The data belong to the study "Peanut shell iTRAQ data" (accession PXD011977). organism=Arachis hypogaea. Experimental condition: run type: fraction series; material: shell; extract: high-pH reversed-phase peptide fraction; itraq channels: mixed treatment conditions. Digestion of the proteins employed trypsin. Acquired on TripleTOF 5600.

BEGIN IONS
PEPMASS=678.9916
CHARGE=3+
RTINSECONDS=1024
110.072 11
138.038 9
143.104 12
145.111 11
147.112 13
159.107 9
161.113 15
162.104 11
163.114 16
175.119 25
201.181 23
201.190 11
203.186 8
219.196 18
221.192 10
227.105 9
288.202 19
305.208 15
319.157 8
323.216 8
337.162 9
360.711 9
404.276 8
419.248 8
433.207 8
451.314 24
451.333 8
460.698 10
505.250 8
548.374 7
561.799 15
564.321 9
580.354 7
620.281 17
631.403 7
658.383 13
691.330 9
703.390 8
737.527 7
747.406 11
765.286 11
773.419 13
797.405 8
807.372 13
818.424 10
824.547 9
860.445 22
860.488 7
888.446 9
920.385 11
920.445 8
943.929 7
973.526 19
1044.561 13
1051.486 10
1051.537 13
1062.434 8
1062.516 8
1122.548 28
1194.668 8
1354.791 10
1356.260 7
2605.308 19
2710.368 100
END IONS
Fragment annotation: {"y1 +R": 175.119, "y5": 658.383, "y6 +D": 773.419, "y7 +S": 860.445, "y8 +L": 973.526, "y9 +A": 1044.561, "b3 +HQA": 337.162, "b5 +PA": 505.250, "b6 +D": 620.281, "b9 +AND": 920.385, "b9^2+": 460.698, "b3-18": 319.157, "imm(H)": 110.072}
Likeliest peptide: HQAPADANDAALSDLQLER
Match probability: 0.50
Alternatives: HQAPADANDAAISDLQLER (confidence 0.50)
I/L variants: identical fragment masses.
Measured neutral mass: 2033.953 Da